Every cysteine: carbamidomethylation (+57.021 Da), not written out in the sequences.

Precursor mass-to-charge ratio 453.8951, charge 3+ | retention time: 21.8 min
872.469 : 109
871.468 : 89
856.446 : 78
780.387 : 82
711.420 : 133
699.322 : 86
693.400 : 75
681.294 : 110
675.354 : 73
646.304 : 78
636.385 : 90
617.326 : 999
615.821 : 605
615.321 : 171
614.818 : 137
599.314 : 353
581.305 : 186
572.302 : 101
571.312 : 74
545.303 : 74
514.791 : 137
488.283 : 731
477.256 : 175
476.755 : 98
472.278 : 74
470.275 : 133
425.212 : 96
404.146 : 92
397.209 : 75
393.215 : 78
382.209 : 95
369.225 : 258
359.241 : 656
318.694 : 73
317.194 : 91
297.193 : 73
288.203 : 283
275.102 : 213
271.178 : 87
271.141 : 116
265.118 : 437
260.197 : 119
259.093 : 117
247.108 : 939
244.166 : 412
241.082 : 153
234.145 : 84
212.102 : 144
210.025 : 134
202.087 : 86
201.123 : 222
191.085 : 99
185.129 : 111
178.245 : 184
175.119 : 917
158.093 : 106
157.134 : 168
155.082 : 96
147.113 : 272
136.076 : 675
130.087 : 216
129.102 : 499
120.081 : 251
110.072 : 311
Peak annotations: 158.093 y1-NH3, 175.119 y1, 191.085 a2, 317.194 y3, 545.303 y5, 614.818 y11^2+, 615.321 y11^2+ 13C
Proposed sequence: MSDRPVEEVAAR
Assignment confidence: medium, 70%

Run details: The analysed material came from Moorella thermoacetica ATCC 39073. Experimental condition: strain: ATCC 39073. Peptides were produced with trypsin as the protease. MS2 spectra: HCD, acquired on Orbitrap Fusion Lumos.